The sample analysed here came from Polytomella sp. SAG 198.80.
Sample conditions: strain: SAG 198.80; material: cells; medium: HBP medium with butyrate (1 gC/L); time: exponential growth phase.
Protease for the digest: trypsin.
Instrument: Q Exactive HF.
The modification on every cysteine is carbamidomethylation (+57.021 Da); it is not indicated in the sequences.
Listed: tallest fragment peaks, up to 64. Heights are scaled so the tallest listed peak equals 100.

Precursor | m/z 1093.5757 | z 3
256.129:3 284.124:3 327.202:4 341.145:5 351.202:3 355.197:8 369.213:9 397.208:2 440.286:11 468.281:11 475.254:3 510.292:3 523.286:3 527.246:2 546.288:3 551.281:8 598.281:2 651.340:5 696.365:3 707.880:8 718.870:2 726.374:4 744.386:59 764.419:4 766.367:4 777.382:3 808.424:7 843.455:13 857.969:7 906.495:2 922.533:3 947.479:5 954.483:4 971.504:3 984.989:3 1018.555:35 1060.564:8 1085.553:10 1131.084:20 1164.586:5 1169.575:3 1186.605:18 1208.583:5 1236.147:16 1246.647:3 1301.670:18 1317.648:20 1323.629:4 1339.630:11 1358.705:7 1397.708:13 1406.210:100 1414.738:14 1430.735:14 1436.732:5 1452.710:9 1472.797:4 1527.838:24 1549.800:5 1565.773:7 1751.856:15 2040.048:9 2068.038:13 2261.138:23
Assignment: no peptide assigned
Measured neutral mass: 3277.705 Da